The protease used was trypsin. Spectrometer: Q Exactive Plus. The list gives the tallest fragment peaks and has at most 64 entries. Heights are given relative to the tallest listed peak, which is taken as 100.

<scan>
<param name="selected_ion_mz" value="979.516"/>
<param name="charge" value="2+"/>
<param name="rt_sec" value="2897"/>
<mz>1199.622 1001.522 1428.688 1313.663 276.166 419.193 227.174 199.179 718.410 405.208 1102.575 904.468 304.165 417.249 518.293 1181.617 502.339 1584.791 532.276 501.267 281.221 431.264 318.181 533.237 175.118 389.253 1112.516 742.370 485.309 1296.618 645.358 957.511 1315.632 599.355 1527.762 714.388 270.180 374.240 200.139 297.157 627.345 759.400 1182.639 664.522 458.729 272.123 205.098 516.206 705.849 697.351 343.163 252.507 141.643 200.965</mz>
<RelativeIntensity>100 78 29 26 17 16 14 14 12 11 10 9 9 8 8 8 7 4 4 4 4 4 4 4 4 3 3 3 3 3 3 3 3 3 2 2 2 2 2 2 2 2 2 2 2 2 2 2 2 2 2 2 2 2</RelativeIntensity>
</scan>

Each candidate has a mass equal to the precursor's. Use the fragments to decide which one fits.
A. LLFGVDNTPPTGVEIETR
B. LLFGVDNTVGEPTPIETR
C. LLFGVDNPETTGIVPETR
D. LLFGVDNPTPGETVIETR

Candidate D. In terms of matched b and y ions, the counts are 18 for A, 14 for B, 14 for C and 20 for D.

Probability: 99%
Assignments:
- y1, 175.118
- a2, 199.179
- internal FG, 205.098
- b2, 227.174
- internal GVD, 272.123
- y2, 276.166
- internal FGV, 304.165
- internal LFG, 318.181
- b3, 374.240
- y3, 405.208
- internal LFGV, 417.249
- internal FGVD, 419.193
- b4, 431.264
- y9++, 501.267
- y4, 518.293
- y5-H2O, 599.355
- b6-H2O, 627.345
- b6, 645.358
- y13-H2O++, 705.849
- y6, 718.410
- b7-NH3, 742.370
- b7, 759.400
- y8, 904.468
- b9, 957.511
- y9, 1001.522
- y10, 1102.575
- y11-H2O, 1181.617
- y11, 1199.622
- y12, 1313.663
- y13, 1428.688
- y14, 1527.762
- y15, 1584.791